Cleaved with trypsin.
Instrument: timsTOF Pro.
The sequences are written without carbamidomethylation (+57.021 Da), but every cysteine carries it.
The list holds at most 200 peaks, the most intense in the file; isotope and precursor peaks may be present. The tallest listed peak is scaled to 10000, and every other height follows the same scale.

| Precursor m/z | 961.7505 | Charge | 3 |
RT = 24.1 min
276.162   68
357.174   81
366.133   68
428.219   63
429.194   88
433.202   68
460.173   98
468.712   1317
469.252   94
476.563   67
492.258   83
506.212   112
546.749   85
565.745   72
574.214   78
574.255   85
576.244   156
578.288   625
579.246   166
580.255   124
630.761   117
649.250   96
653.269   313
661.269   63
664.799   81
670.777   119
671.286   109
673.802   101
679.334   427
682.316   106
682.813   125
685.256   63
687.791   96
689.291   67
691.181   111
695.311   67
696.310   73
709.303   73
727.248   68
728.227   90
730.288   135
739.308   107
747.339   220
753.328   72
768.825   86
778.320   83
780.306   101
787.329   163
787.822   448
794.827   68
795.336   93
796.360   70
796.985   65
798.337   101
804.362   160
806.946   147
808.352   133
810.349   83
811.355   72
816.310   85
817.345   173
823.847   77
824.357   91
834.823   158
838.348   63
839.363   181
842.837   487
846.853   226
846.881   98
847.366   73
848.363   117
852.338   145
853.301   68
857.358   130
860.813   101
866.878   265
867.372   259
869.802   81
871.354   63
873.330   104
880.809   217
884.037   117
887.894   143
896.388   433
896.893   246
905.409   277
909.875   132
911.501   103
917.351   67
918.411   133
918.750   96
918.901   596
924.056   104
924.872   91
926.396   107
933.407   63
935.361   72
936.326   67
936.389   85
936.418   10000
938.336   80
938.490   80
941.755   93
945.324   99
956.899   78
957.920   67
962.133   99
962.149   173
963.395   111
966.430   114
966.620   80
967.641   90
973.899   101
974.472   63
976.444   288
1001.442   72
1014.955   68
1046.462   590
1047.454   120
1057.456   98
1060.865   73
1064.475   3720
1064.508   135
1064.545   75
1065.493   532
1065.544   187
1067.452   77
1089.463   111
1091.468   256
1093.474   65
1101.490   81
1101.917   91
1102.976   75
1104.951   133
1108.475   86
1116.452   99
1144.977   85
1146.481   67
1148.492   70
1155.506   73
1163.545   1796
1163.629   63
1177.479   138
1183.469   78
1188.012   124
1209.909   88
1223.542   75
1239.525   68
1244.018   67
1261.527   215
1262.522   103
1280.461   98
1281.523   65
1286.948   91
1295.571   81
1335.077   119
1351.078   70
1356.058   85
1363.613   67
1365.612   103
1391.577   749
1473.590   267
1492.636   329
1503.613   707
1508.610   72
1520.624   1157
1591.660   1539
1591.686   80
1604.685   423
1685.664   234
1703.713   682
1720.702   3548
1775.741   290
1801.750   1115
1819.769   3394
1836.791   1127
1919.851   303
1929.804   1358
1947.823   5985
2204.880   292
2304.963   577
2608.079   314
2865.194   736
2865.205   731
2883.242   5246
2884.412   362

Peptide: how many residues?
Its length is 26 residues.

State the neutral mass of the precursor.
The expression (m/z − 1.00728) × 3 evaluates to 2882.230 Da.

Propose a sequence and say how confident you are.
TNPEHPQTADGNEEAEVQPCTSQSTR (99%)

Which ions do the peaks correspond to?
m/z 276.16: y2
m/z 578.29: y5
m/z 679.33: y6
m/z 839.36: y7
m/z 936.42: y8
m/z 468.71: y8++
m/z 1064.48: y9
m/z 1163.55: y10
m/z 1363.61: y12
m/z 682.32: y12++
m/z 579.25: b5
m/z 804.36: b7
m/z 905.41: b8
m/z 976.44: b9
m/z 1091.47: b10
m/z 1148.49: b11
m/z 1391.58: b13
m/z 1520.62: b14
m/z 1591.66: b15
m/z 1720.70: b16
m/z 1819.77: b17
m/z 1947.82: b18
m/z 2608.08: b24
m/z 918.41: y8-H2O
m/z 1046.46: y9-H2O
m/z 673.80: y12-NH3++
m/z 1604.69: y14-NH3
m/z 1775.74: y16-NH3
m/z 787.33: b7-NH3
m/z 565.75: b11-H2O++
m/z 787.82: b15-NH3++
m/z 852.34: b16-NH3++
m/z 1801.75: b17-H2O
m/z 1929.80: b18-H2O
m/z 1144.98: b21-NH3++
m/z 2883.24: precursor
m/z 357.17: int. EVQ
m/z 429.19: int. EAEV
m/z 580.26: b5 isotope
m/z 682.81: y12++ isotope

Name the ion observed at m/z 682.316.
At m/z 682.316 the ion is y12++, which denotes the last 12 residues (AEVQPCTSQSTR), charge 2+.

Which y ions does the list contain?
y2, y5, y6, y7, y8, y9, y10 and y12.

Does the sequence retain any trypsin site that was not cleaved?
None.